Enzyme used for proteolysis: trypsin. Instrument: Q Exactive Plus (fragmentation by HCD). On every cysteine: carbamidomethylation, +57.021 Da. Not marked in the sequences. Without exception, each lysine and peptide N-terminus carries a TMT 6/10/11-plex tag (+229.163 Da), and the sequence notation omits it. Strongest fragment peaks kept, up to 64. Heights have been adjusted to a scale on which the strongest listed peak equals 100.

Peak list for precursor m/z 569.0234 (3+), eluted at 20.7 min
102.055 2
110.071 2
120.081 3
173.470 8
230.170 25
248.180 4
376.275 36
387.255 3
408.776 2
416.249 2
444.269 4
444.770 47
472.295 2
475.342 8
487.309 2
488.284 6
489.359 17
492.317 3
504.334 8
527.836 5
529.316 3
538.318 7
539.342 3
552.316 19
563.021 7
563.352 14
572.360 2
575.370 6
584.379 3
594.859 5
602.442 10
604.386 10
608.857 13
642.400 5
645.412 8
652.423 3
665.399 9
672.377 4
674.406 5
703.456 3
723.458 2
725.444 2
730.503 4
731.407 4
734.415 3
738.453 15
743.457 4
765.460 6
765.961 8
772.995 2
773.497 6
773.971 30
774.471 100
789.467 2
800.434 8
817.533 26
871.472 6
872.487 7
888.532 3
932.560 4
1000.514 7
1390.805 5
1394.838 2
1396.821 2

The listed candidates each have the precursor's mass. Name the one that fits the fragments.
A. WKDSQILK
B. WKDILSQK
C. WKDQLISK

Answer: A

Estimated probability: 0.99
Fragment matches:
| m/z | ion |
|---|---|
| 230.17 | whole tag |
| 376.28 | y1+ |
| 387.26 | b2++ |
| 416.25 | b1+ |
| 444.77 | b3++ |
| 488.28 | b4++ |
| 489.36 | y2+ |
| 552.32 | b5++ |
| 563.02 | precursor-H2O+++ |
| 563.35 | precursor-NH3+++ |
| 602.44 | y3+ |
| 608.86 | b6++ |
| 645.41 | y7++ |
| 665.40 | b7++ |
| 730.50 | y4+ |
| 817.53 | y5+ |
| 888.53 | b3+ |
| 932.56 | y6+ |
Looks chimeric with: LEGLTEEEAQK (3+), giving b2+ 472.30, y2+ 504.33, b3+ 529.32, y3+ 575.37, b4+ 642.40, b6+ 872.49